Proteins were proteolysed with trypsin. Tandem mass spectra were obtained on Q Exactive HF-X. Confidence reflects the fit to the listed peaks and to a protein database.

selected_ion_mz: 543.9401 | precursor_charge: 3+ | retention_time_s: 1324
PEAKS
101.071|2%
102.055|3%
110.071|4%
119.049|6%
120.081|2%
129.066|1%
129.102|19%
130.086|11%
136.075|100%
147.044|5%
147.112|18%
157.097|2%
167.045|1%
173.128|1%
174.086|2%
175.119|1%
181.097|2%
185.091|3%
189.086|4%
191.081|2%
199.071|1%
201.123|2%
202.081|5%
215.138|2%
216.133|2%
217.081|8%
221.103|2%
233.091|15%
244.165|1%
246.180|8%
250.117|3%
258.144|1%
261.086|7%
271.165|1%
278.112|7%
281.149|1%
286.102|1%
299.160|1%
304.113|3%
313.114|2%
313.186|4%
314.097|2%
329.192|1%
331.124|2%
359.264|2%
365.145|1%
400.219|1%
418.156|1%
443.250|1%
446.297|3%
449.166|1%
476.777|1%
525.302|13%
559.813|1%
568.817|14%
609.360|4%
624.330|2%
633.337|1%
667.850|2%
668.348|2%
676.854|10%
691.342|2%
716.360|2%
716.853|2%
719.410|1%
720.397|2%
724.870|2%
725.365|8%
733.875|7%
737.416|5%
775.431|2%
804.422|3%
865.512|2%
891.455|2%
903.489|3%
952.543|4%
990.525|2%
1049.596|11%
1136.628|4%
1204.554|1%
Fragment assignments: y1 +K 147.11 | y2 +V 246.18 | y3 +L 359.26 | y4 +S 446.30 | y5 +Y 609.36 | y6 +Q 737.42 | y7 +K 865.51 | y8 +S 952.54 | y8^2+ 476.78 | y9 +P 1049.60 | y9^2+ 525.30 | y10 +S 1136.63 | y10^2+ 568.82 | y11^2+ +E 633.34 | y12^2+ +S 676.85 | y13^2+ +N 733.88 | b2 +YN 278.11 | b3 +S 365.15 | y1-H2O 129.10 | y1-NH3 130.09 | y4-NH3^2+ 215.14 | y6-H2O 719.41 | y6-NH3 720.40 | y10-H2O^2+ 559.81 | y11-H2O^2+ 624.33 | y12-H2O^2+ 667.85 | y13-H2O^2+ 724.87 | y13-NH3^2+ 725.37 | b2-NH3 261.09 | a2 250.12 | internal-SP-CO 157.10 | internal-SL-CO 173.13 | internal-NS-CO 174.09 | internal-SP 185.09 | internal-SE-CO 189.09 | internal-SE-H2O 199.07 | internal-SL 201.12 | internal-NS 202.08 | internal-SK 216.13 | internal-SE 217.08 | internal-SES-H2O 286.10 | internal-SES 304.11 | internal-NSE-H2O 313.11 | internal-PSK 313.19 | internal-NSE 331.12 | internal-SPSK 400.22 | internal-NSES 418.16 | internal-PSKQYS 691.34 | imm Q 101.07 | imm E 102.06 | imm Y 136.08 | y12-H2O^2+ isotope 668.35
Sequence: YNSESPSKQYSLVK
Est. probability: 99%
Modifications: none
Theoretical neutral mass: 1628.8046 Da
Explained intensity: 83%
Bonds covered: 13 of 13
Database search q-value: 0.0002